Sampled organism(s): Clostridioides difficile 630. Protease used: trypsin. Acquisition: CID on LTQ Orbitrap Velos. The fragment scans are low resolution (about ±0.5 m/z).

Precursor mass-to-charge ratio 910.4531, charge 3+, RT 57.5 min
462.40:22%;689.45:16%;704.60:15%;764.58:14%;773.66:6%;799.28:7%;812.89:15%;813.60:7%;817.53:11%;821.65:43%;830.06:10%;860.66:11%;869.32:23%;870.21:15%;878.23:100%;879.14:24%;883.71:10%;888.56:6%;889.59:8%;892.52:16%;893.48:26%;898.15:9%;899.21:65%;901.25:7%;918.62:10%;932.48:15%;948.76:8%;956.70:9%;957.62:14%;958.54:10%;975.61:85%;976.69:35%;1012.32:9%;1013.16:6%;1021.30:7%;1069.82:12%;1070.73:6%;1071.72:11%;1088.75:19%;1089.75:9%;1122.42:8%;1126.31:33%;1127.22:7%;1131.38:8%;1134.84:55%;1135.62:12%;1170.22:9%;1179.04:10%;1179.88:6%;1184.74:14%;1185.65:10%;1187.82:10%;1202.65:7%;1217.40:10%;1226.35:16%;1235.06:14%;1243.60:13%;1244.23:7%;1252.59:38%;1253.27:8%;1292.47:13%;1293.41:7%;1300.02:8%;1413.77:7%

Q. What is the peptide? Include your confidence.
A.
- IIEIEKDDDLNDNNLGTQNISLDK	0.99

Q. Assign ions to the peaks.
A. y4 462.40 | y6 689.45 | b13(2+) or y14-H2O(2+) 764.58 | y14(2+) 773.66 | a7 813.60 | y7 817.53 | b14(2+) 821.65 | y15(2+) 830.06 | b15(2+) 878.23 | y8 918.62 | b8 956.70 | y9 975.61 | y9+i 976.69 | b18-H2O(2+) 1012.32 | b18(2+) 1021.30 | b9 or y10-NH3 1071.72 | y10 1088.75 | y10+i 1089.75 | y20(2+) 1131.38 | b20(2+) 1134.84 | b10 1184.74 | b10+i 1185.65 | y21(2+) 1187.82 | y11 1202.65 | b22(2+) 1235.06 | y22(2+) 1252.59 | b23(2+) 1292.47 | b12 1413.77

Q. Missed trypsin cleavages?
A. Cleavage did not occur after K6; the total is 1.

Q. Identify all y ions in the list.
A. y4, y6, y7, y8, y9, y10, y11, y14, y15, y20, y21 and y22.

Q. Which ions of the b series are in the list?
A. b8, b10, b12, b14, b15, b18, b20, b22 and b23.